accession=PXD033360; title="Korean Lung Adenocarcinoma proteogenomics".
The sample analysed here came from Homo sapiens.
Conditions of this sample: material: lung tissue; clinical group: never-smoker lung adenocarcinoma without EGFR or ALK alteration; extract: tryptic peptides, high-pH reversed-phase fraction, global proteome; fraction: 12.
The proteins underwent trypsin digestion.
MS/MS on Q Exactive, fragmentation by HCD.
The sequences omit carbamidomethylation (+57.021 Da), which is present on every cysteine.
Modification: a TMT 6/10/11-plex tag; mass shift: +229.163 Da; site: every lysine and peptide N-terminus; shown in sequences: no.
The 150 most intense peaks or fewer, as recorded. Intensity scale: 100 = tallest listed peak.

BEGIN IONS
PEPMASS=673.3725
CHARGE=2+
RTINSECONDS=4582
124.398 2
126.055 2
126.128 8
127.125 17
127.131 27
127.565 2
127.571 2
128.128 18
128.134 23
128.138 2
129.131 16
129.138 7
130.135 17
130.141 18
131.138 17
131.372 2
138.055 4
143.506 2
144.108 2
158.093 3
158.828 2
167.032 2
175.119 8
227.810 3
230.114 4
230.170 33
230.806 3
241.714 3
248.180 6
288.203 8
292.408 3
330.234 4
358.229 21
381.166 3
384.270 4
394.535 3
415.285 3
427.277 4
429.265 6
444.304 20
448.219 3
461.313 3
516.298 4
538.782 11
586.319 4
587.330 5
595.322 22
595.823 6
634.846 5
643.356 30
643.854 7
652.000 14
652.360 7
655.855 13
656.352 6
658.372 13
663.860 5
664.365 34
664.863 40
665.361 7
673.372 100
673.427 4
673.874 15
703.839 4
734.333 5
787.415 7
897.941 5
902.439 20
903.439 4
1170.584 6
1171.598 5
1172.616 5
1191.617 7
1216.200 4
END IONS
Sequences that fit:
  QASAAEDRIR - 0.99
Elemental formula: C52[13C]4H97N18[15N]O19
Theoretical neutral mass: 1344.7313 Da
Precursor error: -0.6 ppm
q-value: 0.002
Protein: Lamin-B2 (LMNB2, Q03252)
Protein's organism: Homo sapiens
Precursor neutral mass: 1344.730 Da
Labelled peaks: 126.128 -> reporter ion, 127.125 -> reporter ion, 127.131 -> reporter ion, 128.128 -> reporter ion, 128.134 -> reporter ion, 128.138 -> reporter ion, 129.131 -> reporter ion, 129.138 -> reporter ion, 130.135 -> reporter ion, 130.141 -> reporter ion, 131.138 -> reporter ion, 158.093 -> y_1-17, 175.119 -> y_1, 230.114 -> internal ASA, 230.170 -> intact tag, 288.203 -> y_2, 330.234 -> a_1, 358.229 -> b_1, 427.277 -> y_3-17, 429.265 -> b_2, 444.304 -> y_3, 516.298 -> b_3, 586.319 -> b_9^2, 587.330 -> b_4, 658.372 -> b_5, 664.365 -> precursor-18^2, 664.863 -> precursor-17^2, 665.361 -> precursor-17^2 isotope, 673.372 -> precursor^2, 673.874 -> precursor^2 isotope, 787.415 -> b_6, 902.439 -> b_7, 903.439 -> b_7 isotope